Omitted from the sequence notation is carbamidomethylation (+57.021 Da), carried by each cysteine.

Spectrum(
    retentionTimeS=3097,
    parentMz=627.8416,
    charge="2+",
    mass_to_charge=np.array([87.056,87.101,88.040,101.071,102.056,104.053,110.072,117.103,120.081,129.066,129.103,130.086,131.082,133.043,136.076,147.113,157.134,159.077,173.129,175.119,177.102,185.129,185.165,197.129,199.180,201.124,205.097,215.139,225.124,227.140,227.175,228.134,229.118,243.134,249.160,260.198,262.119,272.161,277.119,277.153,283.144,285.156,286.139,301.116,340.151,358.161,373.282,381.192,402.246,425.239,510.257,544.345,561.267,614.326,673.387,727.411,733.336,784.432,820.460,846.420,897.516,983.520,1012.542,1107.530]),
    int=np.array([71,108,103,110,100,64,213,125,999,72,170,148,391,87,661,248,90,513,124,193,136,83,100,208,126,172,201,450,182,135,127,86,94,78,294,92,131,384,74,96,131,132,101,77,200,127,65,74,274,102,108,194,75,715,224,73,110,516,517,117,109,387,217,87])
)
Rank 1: SALYFEGNLIK
How sure: 99%
Molecular formula: C59H91N13O17; Monoisotopic mass: 1253.6656 Da; Precursor error: +2.4 ppm; Share of listed intensity explained: 43%; Bonds covered: 8 of 10; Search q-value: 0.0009; Residues whose order the peaks leave open: S1-A2, G7-N8
Peak annotations: 120.081 [immonium F], 136.076 [immonium Y], 820.460 [y7], 159.077 [b2], 131.082 [a2], 983.520 [y8], 272.161 [b3], 147.113 [y1], 673.387 [y6], 544.345 [y5], 129.103 [y1-18], 130.086 [y1-17], 285.156 [int GNL], 102.056 [immonium E], 260.198 [y2], 301.116 [int EGN], 87.056 [immonium N], 373.282 [y3]
Apparently also in the isolation window: EIDIGIPDAVGR, charge 2, m/z 627.84; its peaks: 175.119 [y1], 243.134 [b2], 358.161 [b3], 402.246 [y4], 614.326 [y6], 727.411 [y7], 784.432 [y8], 897.516 [y9], 1012.542 [y10]

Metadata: Proteins were digested with trypsin. These are HCD spectra.